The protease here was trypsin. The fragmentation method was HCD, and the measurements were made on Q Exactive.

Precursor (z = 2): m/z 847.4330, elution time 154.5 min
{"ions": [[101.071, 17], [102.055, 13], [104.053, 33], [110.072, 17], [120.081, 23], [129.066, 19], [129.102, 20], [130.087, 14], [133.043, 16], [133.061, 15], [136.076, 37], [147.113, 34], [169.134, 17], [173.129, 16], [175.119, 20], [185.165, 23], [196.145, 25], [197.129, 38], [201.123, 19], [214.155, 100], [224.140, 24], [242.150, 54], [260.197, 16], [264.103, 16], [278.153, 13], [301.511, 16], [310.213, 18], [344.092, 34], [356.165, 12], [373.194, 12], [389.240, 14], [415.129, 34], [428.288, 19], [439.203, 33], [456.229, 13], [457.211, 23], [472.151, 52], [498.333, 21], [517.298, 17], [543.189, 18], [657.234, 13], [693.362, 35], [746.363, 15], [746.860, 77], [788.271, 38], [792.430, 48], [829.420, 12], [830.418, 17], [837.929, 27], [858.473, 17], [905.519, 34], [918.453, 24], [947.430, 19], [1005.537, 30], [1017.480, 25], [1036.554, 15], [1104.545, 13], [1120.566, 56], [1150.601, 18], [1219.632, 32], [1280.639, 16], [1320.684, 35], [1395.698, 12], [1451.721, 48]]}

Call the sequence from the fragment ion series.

With a charge of 2+, the precursor at m/z 847.4330 amounts to 1692.851 Da as a neutral molecule.

Beginning at water plus a proton (19.018), read the y ions from the C-terminus:
y1 147.113: +128.095 = K
y2 260.197: +113.084 = L/I
y3 389.240: +129.043 = E
y4 517.298: +128.058 = Q
y? 858.473: +341.175 = a stretch that the mass alone does not identify
y? 1005.537: +147.064 = F
y? 1120.566: +115.029 = D
y? 1219.632: +99.066 = V
y? 1320.684: +101.052 = T
y? 1451.721: +131.037 = M
What is left from the last y ion to MH+: 242.14 = a gap that may be E + L/I, or K + N (this step gives no order)

From these steps alone: [gap 242.14]MTVDF[gap 341.175]QELK. I and L are not distinguished.

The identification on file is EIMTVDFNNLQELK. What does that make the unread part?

242.14 Da is EI, whose residues add up to 242.127.
341.175 Da is NNL, whose residues add up to 341.170.
Its calculated mass is 1692.839 Da, and the precursor gives 1692.851.

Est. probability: 90%
Annotation:
101.071 imm Q
102.055 a1
104.053 imm M
120.081 imm F
129.102 y1-H2O
130.087 y1-NH3
147.113 y1
260.197 y2
356.165 b3-H2O
389.240 y3
457.211 b4-H2O
517.298 y4
858.473 y7
1005.537 y8
1120.566 y9
1219.632 y10
1320.684 y11
1451.721 y12